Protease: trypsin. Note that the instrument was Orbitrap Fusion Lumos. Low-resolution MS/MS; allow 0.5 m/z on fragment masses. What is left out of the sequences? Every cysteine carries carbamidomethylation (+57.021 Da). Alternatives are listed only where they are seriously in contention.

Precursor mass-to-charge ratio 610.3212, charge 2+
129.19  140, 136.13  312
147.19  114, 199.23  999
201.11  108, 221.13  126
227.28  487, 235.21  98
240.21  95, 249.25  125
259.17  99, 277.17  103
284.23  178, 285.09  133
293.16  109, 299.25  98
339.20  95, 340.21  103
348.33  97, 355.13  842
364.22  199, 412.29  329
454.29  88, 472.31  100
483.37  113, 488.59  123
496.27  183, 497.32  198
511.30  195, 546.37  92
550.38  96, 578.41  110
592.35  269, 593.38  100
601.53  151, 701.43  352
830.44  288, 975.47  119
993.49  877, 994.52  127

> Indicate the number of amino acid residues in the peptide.
10 residues in total.

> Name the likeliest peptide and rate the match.
IIYETQSTHK (near certain)

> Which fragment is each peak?
199.23 [a2] | 993.49 [y8] | 227.28 [b2] | 701.43 [y6] | 136.13 [imm. Y] | 830.44 [y7] | 592.35 [a5] | 497.32 [y8++] | 284.23 [y2] | 601.53 [p-H2O++] | 129.19 [y1-H2O] | 994.52 [y8 13C] | 975.47 [y8-H2O] | 147.19 [y1] | 472.31 [y4] | 454.29 [y4-H2O]

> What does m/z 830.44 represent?
That peak, m/z 830.44, is y7: the last 7 residues (ETQSTHK), charge 1+.